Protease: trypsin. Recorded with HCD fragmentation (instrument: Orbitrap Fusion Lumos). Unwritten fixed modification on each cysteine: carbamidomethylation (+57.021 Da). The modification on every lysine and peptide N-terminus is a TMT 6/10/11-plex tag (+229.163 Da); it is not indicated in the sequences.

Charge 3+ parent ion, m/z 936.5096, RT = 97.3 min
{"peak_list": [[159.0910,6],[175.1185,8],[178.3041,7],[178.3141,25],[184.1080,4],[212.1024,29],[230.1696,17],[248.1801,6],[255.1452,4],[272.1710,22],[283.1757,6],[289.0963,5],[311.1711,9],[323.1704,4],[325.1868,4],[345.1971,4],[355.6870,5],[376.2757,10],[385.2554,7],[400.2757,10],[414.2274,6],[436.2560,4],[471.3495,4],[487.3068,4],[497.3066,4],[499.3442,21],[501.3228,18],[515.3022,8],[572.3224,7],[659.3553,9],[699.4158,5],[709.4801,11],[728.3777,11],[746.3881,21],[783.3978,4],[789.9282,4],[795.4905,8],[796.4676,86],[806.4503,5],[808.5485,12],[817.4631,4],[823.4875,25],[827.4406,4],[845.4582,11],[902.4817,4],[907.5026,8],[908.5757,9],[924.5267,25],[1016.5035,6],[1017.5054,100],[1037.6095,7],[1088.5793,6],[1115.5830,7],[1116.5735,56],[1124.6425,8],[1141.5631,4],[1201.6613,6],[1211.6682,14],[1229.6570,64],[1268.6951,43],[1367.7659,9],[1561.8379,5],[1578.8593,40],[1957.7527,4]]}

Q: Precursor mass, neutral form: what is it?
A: Subtract 1.00728 from the m/z and multiply the result by 3: 2806.507 Da.

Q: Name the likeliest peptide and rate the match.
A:
  DGLGSSVGDVLPNVGSSLQPGGSLLPR (99%)

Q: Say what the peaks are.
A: y1 at 175.1185 | int PN-CO at 184.1080 | int PN at 212.1024 | intact tag at 230.1696 | y2-NH3 at 255.1452 | y2 at 272.1710 | int PNV at 311.1711 | int LPN at 325.1868 | b1 at 345.1971 | y3 at 385.2554 | a3 at 487.3068 | b3 at 515.3022 | b4 at 572.3224 | b5 at 659.3553 | y7 at 699.4158 | b6-H2O at 728.3777 | b6 at 746.3881 | y16++ at 789.9282 | y8 at 796.4676 | a7 at 817.4631 | b7-H2O at 827.4406 | b7 at 845.4582 | b8 at 902.4817 | y9-NH3 at 907.5026 | y9 at 924.5267 | b9 at 1017.5054 | y10 at 1037.6095 | a10 at 1088.5793 | b10 at 1116.5735 | y11 at 1124.6425 | a11 at 1201.6613 | y12 at 1211.6682 | b11 at 1229.6570 | y13 at 1268.6951 | y14 at 1367.7659 | y16-NH3 at 1561.8379 | y16 at 1578.8593

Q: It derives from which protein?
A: Transcriptional corepressor LEUNIG (LUG, Q9FUY2), residues 408 to 434; number of other genes with the same peptide: 3.

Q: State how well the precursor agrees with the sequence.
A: The theoretical value, m/z 936.5082, yields a relative error of +1.5 ppm.

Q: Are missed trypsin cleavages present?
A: None present.

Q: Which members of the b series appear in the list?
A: b1, b3, b4, b5, b6, b7, b8, b9, b10 and b11.